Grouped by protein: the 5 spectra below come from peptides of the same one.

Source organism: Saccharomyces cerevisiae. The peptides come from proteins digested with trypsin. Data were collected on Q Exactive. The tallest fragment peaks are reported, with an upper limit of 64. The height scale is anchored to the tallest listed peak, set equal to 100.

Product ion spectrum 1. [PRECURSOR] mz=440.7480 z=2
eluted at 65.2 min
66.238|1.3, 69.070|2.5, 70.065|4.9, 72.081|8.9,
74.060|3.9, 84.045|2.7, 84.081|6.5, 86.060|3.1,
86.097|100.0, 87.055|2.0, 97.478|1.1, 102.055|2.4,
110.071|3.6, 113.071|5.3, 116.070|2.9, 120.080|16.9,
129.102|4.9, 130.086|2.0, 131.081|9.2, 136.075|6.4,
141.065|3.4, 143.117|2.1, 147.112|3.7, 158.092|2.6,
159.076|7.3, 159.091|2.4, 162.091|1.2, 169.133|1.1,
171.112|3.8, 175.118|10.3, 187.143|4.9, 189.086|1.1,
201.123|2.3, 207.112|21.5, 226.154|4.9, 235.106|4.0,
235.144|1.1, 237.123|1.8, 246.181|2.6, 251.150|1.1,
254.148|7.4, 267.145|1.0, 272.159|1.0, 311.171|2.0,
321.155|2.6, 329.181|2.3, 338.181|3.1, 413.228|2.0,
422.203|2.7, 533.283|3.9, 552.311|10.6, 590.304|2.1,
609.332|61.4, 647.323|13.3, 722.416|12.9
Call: GTIGITYR
Assignment confidence: very strong
Competing matches: none
Fragment annotation:
imm T	74.060
imm L/I	86.097
a(2)	131.081
imm Y	136.075
b(2)-H2O	141.065
int. IG-CO	143.117
y(1)-NH3	158.092
b(2)	159.076
int. IG	171.112
y(1)	175.118
b(3)-H2O	254.148
b(3)	272.159
b(4)-H2O	311.171
y(2)-NH3	321.155
b(4)	329.181
y(2)	338.181
y(3)-NH3	422.203
y(4)	552.311
y(5)	609.332
y(6)	722.416

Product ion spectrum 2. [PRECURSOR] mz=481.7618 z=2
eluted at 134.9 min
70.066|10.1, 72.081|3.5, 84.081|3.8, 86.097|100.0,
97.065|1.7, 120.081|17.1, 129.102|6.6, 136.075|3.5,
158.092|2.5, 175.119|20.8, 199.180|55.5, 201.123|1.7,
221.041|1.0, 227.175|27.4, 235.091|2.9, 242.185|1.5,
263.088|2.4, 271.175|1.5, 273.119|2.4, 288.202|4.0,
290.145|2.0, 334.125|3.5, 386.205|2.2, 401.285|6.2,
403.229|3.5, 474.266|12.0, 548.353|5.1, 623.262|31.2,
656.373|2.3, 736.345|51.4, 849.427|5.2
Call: LLLC(mmts)ALDR
Assignment confidence: very strong
Competing matches: none
Fragment annotation:
imm L/I	86.097
y(1)-NH3	158.092
y(1)	175.119
a(2)	199.180
int. C(mmts)A	221.041
b(2)	227.175
int. LC(mmts)-CO	235.091
int. LC(mmts)	263.088
y(2)-NH3	273.119
y(2)	290.145
int. LC(mmts)A	334.125
y(3)-NH3	386.205
y(3)	403.229
y(4)	474.266
y(5)	623.262
y(6)	736.345
y(7)	849.427

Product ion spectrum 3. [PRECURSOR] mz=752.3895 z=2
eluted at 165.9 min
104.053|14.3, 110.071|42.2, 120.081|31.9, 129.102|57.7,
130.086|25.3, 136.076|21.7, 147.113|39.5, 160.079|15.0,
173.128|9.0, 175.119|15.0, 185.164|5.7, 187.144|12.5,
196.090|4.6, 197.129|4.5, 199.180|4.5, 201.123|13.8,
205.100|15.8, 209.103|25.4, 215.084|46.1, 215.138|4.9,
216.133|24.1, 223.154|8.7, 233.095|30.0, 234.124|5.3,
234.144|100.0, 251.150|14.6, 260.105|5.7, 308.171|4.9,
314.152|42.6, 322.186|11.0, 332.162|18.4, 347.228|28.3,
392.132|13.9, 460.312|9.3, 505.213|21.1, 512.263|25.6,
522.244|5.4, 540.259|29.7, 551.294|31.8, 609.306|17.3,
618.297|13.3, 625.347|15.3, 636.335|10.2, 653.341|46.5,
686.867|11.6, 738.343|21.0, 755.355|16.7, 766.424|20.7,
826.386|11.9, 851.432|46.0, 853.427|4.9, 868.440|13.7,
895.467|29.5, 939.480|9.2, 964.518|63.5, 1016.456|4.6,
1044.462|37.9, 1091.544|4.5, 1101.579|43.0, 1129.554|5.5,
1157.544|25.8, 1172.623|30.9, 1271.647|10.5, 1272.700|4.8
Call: MTVAHLIEC(mmts)LLSK
Assignment confidence: very strong
Competing matches: none
Fragment annotation:
imm M	104.053
imm H	110.071
y(1)-H2O	129.102
y(1)-NH3	130.086
y(1)	147.113
int. TV-CO	173.128
int. TV	201.123
a(2)	205.100
int. AH	209.103
b(2)-H2O	215.084
y(2)-H2O	216.133
int. HL-CO	223.154
b(2)	233.095
y(2)	234.144
int. HL	251.150
int. VAH	308.171
b(3)-H2O	314.152
int. AHL	322.186
b(3)	332.162
y(3)	347.228
int. IEC(mmts)	392.132
y(4)	460.312
int. LIEC(mmts)	505.213
a(5)	512.263
b(5)-H2O	522.244
b(5)	540.259
y(9) 2+	551.294
y(5)	609.306
a(6)	625.347
y(11) 2+	636.335
b(6)	653.341
y(12) 2+	686.867
y(6)	738.343
b(7)	766.424
y(7)	851.432
b(8)	895.467
y(8)	964.518
b(9)	1044.462
y(9)	1101.579
a(10)	1129.554
b(10)	1157.544
y(10)	1172.623

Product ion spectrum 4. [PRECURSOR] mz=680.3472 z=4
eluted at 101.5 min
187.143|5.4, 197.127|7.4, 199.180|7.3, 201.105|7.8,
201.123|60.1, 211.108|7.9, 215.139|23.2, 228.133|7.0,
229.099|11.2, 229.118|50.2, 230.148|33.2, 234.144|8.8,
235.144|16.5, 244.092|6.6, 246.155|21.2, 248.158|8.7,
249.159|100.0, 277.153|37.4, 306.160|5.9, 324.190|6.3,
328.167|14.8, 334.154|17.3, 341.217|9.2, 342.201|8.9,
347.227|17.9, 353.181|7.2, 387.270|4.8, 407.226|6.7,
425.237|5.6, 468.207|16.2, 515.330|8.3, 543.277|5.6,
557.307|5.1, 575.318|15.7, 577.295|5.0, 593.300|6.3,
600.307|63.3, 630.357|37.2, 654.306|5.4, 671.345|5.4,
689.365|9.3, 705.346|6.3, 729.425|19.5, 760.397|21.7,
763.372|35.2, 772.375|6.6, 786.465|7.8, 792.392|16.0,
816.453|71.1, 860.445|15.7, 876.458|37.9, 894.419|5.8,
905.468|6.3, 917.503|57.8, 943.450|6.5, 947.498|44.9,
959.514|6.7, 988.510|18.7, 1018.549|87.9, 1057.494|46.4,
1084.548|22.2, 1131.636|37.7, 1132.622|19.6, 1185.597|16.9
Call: IYVTKPMVNESDGVTHALYPQEAR
Assignment confidence: very strong
Competing matches: none
Fragment annotation:
y(2)	246.155
a(2)	249.159
b(2)	277.153
int. PMV	328.167
y(10) 2+	593.300
y(5)	600.307
y(12) 2+	671.345
y(6)	763.372
y(14) 2+	772.375
y(7)	876.458
y(17) 2+	943.450
y(8)	947.498
y(19) 2+	1057.494
y(9)	1084.548
y(10)	1185.597
Likely also present: EVITTSVDQVIR, 2+, precursor 680.38. Ions: b(2) 229.118, b(3) 342.201, y(3) 387.270, y(4) 515.330, y(5) 630.357, y(6) 729.425, y(7) 816.453, y(8) 917.503, y(9) 1018.549, y(10) 1131.636

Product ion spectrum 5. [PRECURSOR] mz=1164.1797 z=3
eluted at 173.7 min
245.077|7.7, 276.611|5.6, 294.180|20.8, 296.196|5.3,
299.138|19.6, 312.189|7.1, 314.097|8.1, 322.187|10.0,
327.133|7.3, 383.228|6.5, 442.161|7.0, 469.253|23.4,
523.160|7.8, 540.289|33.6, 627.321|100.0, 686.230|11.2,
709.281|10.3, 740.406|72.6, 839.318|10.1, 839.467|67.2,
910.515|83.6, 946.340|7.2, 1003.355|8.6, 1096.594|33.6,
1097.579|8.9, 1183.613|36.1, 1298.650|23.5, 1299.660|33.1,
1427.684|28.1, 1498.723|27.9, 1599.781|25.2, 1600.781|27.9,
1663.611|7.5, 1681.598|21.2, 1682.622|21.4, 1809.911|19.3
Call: YYDEDPYGFEDESAPITAEDSWAVISAFFR
Assignment confidence: very strong
Competing matches: none
Fragment annotation:
int. DE	245.077
int. PIT-H2O	294.180
a(2)	299.138
int. PIT	312.189
y(2)	322.187
b(2)	327.133
int. APIT	383.228
b(3)	442.161
y(3)	469.253
y(4)	540.289
y(5)	627.321
b(5)	686.230
int. PYGFED	709.281
y(6)	740.406
y(7)	839.467
y(8)	910.515
b(7)	946.340
b(8)	1003.355
y(9)	1096.594
y(10)	1183.613
y(11)	1298.650
y(11) isotope	1299.660
y(12)	1427.684
y(13)	1498.723
y(14)	1599.781
y(14) isotope	1600.781
b(14)-H2O	1663.611
b(14)	1681.598
y(16)	1809.911

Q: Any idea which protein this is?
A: DNA-directed RNA polymerase II subunit RPB2 (RPB2, P08518).

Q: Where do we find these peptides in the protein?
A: YYDEDPYGFEDESAPITAEDSWAVISAFFR (10-39), IYVTKPMVNESDGVTHALYPQEAR (95-118), LLLCALDR (385-392), GTIGITYR (988-995), MTVAHLIECLLSK (1021-1033).

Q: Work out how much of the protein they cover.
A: Covered: 83 of 1224 residues = 7%.